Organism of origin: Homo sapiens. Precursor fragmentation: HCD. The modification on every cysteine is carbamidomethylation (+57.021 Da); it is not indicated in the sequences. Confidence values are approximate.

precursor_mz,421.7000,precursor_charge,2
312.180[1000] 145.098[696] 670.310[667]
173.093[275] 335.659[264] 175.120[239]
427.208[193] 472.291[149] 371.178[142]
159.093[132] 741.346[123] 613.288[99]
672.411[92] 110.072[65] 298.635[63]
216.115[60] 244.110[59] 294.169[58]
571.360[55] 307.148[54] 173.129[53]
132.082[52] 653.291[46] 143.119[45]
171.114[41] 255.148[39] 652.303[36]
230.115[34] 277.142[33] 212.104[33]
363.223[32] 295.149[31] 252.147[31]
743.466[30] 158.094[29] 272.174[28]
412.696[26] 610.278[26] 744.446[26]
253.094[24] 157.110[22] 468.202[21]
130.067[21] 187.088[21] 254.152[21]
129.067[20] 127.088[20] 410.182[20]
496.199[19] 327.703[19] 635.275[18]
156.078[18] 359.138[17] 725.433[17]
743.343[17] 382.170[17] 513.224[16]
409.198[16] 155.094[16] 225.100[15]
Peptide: TAGWDHR, confident, 99%
Molecular formula: C36H51N13O11
Monoisotopic mass: 841.3831 Da
Matched intensity: 81%
Backbone bonds with an ion: 6 of 6
Species: Homo sapiens
Precursor neutral mass: 841.385 Da
Annotation:
* 175.120 = y(1)
* 312.180 = y(2)
* 427.208 = y(3)
* 613.288 = y(4)
* 307.148 = y(4)++
* 670.310 = y(5)
* 335.659 = y(5)++
* 741.346 = y(6)
* 371.178 = y(6)++
* 173.093 = b(2)
* 230.115 = b(3)
* 157.110 = y(1)-H2O
* 158.094 = y(1)-NH3
* 294.169 = y(2)-H2O
* 409.198 = y(3)-H2O
* 410.182 = y(3)-NH3
* 298.635 = y(4)-NH3++
* 652.303 = y(5)-H2O
* 212.104 = b(3)-H2O
* 145.098 = a(2)
* 412.696 = prec-H2O++
* 129.067 = internal AG
* 216.115 = internal GW-CO
* 225.100 = internal DH-CO
* 244.110 = internal GW
* 253.094 = internal DH
* 359.138 = internal GWD
* 496.199 = internal GWDH
* 110.072 = H immonium
* 159.093 = W immonium